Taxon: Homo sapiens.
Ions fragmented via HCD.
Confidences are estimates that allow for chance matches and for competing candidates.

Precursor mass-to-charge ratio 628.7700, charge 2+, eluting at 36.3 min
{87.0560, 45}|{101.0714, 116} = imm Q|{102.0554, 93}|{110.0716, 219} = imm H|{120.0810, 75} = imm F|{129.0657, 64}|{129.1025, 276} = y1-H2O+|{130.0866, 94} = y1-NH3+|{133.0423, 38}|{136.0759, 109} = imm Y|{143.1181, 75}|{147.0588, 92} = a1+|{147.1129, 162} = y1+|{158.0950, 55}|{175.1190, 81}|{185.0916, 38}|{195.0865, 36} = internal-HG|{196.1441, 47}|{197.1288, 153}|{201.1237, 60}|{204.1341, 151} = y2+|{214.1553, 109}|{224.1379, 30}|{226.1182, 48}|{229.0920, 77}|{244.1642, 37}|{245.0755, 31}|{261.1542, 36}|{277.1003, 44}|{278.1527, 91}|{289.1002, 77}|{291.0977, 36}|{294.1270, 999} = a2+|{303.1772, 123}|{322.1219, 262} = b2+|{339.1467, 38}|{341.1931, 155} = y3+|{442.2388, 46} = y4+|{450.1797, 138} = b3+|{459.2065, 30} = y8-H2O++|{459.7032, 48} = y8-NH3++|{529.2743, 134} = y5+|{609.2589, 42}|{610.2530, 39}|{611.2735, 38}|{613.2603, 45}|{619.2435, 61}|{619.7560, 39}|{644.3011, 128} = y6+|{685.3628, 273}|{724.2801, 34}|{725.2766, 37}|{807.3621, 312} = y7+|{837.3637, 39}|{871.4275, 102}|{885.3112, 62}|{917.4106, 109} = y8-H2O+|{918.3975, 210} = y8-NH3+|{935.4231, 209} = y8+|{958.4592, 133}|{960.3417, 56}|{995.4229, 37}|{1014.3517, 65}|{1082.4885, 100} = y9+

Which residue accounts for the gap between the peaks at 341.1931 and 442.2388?
gap=101.0457; residue=threonine (T); residue mass=101.0477

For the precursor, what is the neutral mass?
Multiplying (m/z − 1.00728) by 2 gives a neutral mass of 1255.525 Da.

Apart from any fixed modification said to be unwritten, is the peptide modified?
Modified: yes (carbamylation on the N-terminus).

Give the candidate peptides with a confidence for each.
[Carbamyl]-MFQYDSTHGK (0.99)
Further peaks fit a co-eluting peptide: GGNASGEPGLDQR, charge 2, m/z 629.29; its peaks: y1+ 175.1190, b3+ 229.0920, y2+ 303.1772, y6+ 685.3628, y8+ 871.4275, y9+ 958.4592